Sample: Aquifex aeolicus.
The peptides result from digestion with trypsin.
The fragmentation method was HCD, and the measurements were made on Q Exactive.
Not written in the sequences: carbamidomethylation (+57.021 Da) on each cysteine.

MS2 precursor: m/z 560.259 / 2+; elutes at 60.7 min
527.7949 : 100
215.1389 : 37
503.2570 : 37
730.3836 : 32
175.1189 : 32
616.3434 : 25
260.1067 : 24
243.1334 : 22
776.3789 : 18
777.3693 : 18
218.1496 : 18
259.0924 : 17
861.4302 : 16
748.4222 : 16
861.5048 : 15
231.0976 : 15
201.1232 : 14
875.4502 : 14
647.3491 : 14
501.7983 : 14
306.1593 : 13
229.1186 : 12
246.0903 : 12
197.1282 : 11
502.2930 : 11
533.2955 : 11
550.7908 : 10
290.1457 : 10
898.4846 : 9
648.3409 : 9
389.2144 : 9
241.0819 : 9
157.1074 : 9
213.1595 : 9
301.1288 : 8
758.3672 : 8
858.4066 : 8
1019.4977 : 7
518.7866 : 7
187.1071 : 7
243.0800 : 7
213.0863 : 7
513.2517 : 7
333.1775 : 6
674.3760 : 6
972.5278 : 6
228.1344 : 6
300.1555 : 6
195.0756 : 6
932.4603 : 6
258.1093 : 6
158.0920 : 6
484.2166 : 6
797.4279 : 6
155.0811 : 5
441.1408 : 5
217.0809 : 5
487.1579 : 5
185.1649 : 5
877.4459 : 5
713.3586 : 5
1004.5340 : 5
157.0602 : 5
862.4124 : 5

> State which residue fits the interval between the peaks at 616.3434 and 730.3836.
The spacing comes out at 114.0402. That corresponds to asparagine (N), residue mass 114.0429.

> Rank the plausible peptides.
1) EEMNINVDR [confident]

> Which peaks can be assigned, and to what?
y(1)-H2O 157.1074; y(1)-NH3 158.0920; y(1) 175.1189; a(2) 231.0976; b(2)-H2O 241.0819; b(2) 259.0924; y(2) 290.1457; y(3) 389.2144; y(4) 503.2570; y(5) 616.3434; y(6)-NH3 713.3586; y(6) 730.3836; y(7) 861.4302